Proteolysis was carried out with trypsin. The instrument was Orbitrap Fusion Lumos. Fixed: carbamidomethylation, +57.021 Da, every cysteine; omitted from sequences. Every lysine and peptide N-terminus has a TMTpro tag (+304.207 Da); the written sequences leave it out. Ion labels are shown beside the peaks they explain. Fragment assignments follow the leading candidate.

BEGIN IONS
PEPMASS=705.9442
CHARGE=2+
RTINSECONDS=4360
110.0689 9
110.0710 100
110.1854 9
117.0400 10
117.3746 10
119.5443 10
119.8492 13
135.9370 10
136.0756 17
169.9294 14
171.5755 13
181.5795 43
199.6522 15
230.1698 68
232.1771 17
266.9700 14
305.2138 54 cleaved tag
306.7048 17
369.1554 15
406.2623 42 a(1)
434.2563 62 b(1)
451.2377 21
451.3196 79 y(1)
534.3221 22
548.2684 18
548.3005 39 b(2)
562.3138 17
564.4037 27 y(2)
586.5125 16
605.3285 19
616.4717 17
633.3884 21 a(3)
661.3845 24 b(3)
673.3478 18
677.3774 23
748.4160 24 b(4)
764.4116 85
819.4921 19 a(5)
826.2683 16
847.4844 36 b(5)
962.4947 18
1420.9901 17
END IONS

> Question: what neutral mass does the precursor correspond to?
1409.874 Da, the result of (m/z minus 1.00728) times 2.

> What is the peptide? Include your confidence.
ENLSVIK (firm, 98%)

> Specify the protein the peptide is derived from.
UDP-glucose:glycoprotein glucosyltransferase 1 (Uggt2, E9Q4X2), residues 938 to 944.

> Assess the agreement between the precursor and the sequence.
The mass error is 0.0 ppm, as the calculated m/z is 705.9442.